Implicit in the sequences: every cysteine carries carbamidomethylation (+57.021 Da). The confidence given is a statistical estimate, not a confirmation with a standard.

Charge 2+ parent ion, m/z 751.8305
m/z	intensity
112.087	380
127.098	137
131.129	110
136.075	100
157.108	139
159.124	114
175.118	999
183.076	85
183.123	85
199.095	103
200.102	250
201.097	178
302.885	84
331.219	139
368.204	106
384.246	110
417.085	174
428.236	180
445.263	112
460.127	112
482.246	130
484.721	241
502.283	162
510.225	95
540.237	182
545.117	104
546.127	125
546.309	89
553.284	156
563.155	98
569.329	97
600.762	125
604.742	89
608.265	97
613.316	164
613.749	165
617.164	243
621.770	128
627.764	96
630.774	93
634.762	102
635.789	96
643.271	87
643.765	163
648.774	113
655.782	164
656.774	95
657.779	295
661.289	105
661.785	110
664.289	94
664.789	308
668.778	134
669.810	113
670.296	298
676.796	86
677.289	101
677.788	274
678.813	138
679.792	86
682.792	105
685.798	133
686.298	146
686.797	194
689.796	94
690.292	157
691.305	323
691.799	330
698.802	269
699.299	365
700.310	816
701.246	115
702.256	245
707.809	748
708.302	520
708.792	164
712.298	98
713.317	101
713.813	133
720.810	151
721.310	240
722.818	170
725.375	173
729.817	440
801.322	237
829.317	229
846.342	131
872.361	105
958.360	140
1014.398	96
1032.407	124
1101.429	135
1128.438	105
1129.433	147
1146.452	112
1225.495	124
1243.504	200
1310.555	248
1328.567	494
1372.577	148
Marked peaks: 175.118 = y(1), 331.219 = y(2), 445.263 = y(3), 546.309 = y(4), 200.102 = b(2), 545.117 = b(4), 157.108 = y(1)-H2O, 428.236 = y(3)-NH3, 643.271 = y(10)-H2O^2, 643.765 = y(10)-NH3^2, 183.076 = b(2)-NH3, 112.087 = immonium R-NH3, 136.075 = immonium Y
Top hit: AQYEALVETNRR + an iron(III) ion in place of three protons (+52.911 Da) (site open)
Certainty: 90%
Competing matches: nothing close

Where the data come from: Sample source (organism): Mus musculus. Sample conditions: treatment: anti-MCCA antibody pull-down. The digestion used trypsin. Peptides were fragmented with HCD and the spectra were recorded on Q Exactive.